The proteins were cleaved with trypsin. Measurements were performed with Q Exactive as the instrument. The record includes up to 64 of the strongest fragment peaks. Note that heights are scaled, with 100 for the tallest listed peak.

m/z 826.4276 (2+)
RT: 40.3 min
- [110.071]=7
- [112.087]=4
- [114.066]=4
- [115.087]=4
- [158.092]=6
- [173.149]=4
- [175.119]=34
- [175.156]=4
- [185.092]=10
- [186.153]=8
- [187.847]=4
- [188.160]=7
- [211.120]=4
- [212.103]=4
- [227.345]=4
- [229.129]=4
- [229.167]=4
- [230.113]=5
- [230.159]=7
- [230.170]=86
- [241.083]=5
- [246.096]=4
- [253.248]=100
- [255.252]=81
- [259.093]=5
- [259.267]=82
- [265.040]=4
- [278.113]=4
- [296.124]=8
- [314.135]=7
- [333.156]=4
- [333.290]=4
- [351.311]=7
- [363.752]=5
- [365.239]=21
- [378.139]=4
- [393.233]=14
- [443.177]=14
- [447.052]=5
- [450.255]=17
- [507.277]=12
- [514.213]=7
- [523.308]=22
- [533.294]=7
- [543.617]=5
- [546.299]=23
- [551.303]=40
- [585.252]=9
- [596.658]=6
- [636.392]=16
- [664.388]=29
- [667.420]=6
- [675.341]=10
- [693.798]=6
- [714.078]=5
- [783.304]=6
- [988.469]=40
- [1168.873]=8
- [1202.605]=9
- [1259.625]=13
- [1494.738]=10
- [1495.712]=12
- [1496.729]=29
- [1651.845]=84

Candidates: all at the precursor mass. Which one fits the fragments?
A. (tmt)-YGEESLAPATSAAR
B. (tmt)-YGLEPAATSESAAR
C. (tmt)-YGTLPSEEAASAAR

Option C. b and y ions matched: 5 for A, 5 for B and 10 for C.

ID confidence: 99%
Ions assigned:
  112.087 imm(R-NH3)
  158.092 y1-NH3
  175.119 y1
  212.103 internal-AAS-H2O
  229.129 y2-NH3
  230.113 internal-AAS
  230.170 whole tag
  296.124 internal-PSE-H2O
  314.135 internal-PSE
  365.239 a1
  393.233 b1
  443.177 internal-PSEE
  450.255 b2
  514.213 internal-PSEEA
  523.308 a3
  533.294 b3-H2O
  546.299 y6
  551.303 b3
  585.252 internal-PSEEAA
  636.392 a4
  664.388 b4
  675.341 y7
  988.469 y10
  1202.605 y12
  1259.625 y13
  1651.845 prec